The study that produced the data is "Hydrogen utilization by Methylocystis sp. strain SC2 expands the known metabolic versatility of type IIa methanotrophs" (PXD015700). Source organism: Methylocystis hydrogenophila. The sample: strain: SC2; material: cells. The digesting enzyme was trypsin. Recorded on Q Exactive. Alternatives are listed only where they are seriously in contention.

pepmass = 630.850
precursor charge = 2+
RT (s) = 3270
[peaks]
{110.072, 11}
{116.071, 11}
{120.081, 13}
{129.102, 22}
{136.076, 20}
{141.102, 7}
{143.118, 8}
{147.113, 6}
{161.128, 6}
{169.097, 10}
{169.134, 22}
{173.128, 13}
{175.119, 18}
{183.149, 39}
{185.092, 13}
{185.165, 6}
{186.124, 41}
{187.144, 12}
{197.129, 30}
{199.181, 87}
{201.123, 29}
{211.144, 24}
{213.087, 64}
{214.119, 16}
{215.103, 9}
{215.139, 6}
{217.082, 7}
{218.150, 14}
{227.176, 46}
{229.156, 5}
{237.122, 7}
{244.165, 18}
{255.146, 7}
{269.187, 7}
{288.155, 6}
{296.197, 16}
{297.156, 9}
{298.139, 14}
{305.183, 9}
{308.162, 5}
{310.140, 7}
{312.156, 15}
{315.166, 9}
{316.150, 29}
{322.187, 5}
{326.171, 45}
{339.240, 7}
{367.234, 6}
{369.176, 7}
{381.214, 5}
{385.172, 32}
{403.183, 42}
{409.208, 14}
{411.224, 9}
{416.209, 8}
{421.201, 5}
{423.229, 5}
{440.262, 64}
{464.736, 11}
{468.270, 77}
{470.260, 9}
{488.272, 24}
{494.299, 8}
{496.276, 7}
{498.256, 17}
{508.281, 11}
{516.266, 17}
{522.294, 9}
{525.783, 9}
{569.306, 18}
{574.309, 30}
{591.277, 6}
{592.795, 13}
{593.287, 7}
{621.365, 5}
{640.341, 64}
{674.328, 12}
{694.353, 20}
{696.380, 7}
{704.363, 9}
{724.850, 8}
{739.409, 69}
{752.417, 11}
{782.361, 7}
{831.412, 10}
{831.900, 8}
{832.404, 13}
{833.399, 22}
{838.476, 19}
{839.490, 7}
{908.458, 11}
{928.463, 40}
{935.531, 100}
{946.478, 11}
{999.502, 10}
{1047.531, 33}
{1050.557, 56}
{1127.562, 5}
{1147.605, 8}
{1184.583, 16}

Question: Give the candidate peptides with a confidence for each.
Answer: LPDPVVAEPAPR [99%]

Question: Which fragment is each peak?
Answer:
mz,ion
175.119,y1
440.262,y4
569.306,y5
640.341,y6
739.409,y7
838.476,y8
935.531,y9
468.270,y9(2+)
1050.557,y10
525.783,y10(2+)
1147.605,y11
574.309,y11(2+)
211.144,b2
326.171,b3
522.294,b5
621.365,b6
255.146,y2-NH3
308.162,b3-H2O
183.149,a2
494.299,a5
296.197,PVV internal
298.139,AEP internal
310.140,PDP internal
312.156,DPV internal
367.234,PVVA internal
369.176,AEPA internal
409.208,PDPV internal
411.224,DPVV internal
496.276,PVVAE internal
508.281,PDPVV internal

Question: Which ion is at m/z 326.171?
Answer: m/z 326.171 is due to b3, that is, the first 3 residues (LPD), charge 1+.

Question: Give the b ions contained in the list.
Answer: b2, b3, b5 and b6.

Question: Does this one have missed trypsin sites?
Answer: None were missed.

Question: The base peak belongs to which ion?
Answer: It is y9 at m/z 935.531: the last 9 residues (PVVAEPAPR), charge 1+.